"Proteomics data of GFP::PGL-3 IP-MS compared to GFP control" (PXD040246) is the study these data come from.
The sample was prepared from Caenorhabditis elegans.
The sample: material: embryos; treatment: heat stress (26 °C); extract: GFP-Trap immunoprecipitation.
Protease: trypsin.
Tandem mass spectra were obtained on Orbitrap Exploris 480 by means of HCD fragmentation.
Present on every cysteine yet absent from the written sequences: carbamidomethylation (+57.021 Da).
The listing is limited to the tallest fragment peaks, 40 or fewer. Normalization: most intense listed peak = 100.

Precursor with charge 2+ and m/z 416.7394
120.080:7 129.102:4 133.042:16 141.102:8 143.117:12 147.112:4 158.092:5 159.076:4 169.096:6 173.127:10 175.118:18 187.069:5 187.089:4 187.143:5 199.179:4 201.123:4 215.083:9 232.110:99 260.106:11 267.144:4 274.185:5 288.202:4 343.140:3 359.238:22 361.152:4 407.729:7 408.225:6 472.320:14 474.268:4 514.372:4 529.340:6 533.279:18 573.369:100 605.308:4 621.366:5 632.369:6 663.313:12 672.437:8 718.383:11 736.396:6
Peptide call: CVTIALR [99%]
Monoisotopic mass: 831.4637 Da; Precursor mass error: +0.7 ppm; Bonds covered: 6 of 6; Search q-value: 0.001; From protein: Condensin complex subunit 1 (dpy-28, Q9U2M1); Protein positions: 700-706; Species: Caenorhabditis elegans; Observed mass: 831.464 Da
Peak annotations:
y1 +R: 175.118
y2 +L: 288.202
y3 +A: 359.238
y4 +I: 472.320
y5 +T: 573.369
y6 +V: 672.437
b2 +CV: 260.106
b3 +T: 361.152
y1-NH3: 158.092
b3-H2O: 343.140
a1: 133.042
a2: 232.110
parent-H2O++: 407.729
parent-NH3++: 408.225
internal VT-CO: 173.127
internal VT: 201.123